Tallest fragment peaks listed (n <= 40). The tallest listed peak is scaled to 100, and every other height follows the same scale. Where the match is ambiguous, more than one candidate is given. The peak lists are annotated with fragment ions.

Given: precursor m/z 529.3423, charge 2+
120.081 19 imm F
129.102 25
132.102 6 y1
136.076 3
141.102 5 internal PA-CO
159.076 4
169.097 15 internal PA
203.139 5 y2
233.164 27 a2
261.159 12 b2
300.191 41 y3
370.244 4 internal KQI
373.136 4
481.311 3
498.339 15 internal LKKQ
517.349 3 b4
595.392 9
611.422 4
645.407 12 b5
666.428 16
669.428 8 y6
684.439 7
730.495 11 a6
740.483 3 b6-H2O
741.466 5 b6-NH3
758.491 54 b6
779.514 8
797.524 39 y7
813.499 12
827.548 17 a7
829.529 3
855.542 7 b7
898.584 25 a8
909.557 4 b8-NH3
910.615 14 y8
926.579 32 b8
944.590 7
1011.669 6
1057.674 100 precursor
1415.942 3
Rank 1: FLKKQIPAI [confident]
Modified residues: none | Molecular formula: C52H88N12O11 | Error: +0.5 ppm | Explained intensity: 81% | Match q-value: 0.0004 | Precursor neutral mass: 1056.670 Da

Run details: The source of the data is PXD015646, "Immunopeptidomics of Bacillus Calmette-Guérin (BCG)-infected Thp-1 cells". Conditions of this sample: organism: Homo sapiens infected with Mycobacterium bovis BCG; strain: THP-1; material: macrophage-like cells (PMA-differentiated); treatment: infection with BCG-GFP; extract: HLA class I-bound peptides (W6/32 immunoprecipitation); fraction: pooled odd HPLC fractions. Digestion protocol: none (no protease). Analysis was carried out on Orbitrap Fusion Lumos.